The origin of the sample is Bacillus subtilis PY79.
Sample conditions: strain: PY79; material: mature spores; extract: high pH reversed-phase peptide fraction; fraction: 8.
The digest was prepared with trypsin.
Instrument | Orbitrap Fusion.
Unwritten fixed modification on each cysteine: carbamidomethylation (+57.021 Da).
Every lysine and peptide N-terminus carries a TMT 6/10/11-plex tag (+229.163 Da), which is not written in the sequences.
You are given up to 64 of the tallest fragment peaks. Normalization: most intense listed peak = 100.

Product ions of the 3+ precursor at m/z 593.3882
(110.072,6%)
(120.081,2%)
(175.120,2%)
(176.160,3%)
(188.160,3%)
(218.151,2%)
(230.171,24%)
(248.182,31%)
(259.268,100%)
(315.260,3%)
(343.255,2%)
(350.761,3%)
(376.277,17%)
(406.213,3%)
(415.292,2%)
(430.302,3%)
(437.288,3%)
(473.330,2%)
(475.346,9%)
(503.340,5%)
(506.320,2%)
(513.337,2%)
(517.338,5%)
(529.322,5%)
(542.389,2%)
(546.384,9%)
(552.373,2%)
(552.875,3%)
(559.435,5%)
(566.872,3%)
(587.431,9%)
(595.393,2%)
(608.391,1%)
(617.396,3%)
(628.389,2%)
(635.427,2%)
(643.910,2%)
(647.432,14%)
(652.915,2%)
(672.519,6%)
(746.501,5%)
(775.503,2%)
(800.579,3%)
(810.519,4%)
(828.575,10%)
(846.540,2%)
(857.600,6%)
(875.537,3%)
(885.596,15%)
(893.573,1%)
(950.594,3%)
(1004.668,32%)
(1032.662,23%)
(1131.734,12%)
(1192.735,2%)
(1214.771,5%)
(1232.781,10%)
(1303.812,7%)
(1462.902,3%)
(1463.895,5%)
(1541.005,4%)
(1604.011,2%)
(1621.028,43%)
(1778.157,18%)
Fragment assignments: 376.28 = y1 | 475.35 = y2 | 546.38 = y3 | 647.43 = y4 | 746.50 = y5 | 893.57 = y6 | 950.59 = y7 | 587.43 = b1 | 350.76 = b2²⁺ | 828.58 = b3 | 885.60 = b4 | 1032.66 = b5 | 1131.73 = b6 | 1232.78 = b7 | 1303.81 = b8 | 1214.77 = b7-H2O | 559.44 = a1 | 672.52 = a2 | 800.58 = a3 | 857.60 = a4 | 1004.67 = a5 | 1778.16 = parent | 120.08 = immonium F | 230.17 = cleaved tag
Peptide: KIQGFVTAVK 99%
Mods: only the fixed ones; Theoretical neutral mass: 1777.1434 Da; Precursor mass error: -0.4 ppm; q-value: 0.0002; Protein match: Replication restart protein PriA (priA, P94461); Protein positions: 45-54